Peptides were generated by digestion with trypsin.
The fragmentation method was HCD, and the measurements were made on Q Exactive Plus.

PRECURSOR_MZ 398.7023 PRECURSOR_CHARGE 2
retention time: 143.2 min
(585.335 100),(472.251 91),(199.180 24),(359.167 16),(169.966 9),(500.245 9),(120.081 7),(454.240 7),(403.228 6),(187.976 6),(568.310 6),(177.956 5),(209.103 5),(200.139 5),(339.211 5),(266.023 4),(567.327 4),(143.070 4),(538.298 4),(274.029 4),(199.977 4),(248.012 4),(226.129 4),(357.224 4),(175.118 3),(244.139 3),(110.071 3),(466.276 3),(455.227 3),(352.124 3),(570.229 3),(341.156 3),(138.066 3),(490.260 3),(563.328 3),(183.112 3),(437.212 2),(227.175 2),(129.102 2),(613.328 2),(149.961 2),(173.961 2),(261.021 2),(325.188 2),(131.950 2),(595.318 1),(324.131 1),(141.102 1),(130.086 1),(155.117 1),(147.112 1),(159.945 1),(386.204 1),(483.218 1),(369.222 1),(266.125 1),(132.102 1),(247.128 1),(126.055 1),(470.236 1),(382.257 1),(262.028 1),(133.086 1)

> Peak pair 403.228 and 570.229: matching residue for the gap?
Between the peaks lies a gap of 167.001, matching serine (S) with phosphorylation, for which the residue mass is 166.998.

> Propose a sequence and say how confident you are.
#1 LIS(ph)GQAK (95%)

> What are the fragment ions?
y6-98 585.335
y5-98 472.251
a2 199.180
y4 403.228
y2-18 200.139
y5 570.229
b2 227.175
y1-18 129.102
y1-17 130.086
y1 147.112
y4-17 386.204

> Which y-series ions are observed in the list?
y1, y4 and y5.

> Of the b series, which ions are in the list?
b2.

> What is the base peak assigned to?
The signal at m/z 585.335 is annotated y6-98: the last 6 residues (ISGQAK), charge 1+ after loss of phosphoric acid.